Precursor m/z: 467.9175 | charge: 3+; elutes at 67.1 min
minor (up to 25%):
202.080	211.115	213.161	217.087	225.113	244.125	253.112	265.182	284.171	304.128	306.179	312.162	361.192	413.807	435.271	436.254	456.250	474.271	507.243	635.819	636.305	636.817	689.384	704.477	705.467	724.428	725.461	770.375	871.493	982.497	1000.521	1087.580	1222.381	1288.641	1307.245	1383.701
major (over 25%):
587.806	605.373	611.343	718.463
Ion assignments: {"361.192": "y2", "611.343": "y4", "306.179": "y4^2", "724.428": "y5", "871.493": "y6", "436.254": "y6^2", "1000.521": "y7", "1087.580": "y8", "587.806": "y9^2", "1288.641": "y10", "635.819": "y10-H2O^2", "636.305": "y10-NH3^2"}
Likeliest peptide: LNSSEFLHLWR, 90%
Modified residues: none | Elemental formula: C65H96N18O17 | Error: +7.5 ppm | Matched intensity: 37% | Cleavages seen: 8 of 10 | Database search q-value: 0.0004 | From protein: Calpain catalytic domain-containing protein (LOC110505912, A0A8C7W2W8) | Taxon: Oncorhynchus mykiss

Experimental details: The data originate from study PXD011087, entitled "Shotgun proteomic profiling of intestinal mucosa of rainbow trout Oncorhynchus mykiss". Species: Oncorhynchus mykiss. Conditions of this sample: material: posterior intestinal mucosa; treatment: Yersinia ruckeri biotype 1 (CSF007-82) bath exposure; time: 3 days post exposure; extract: FASP tryptic digest. Proteins were proteolysed with trypsin. Note that the instrument was TripleTOF 5600.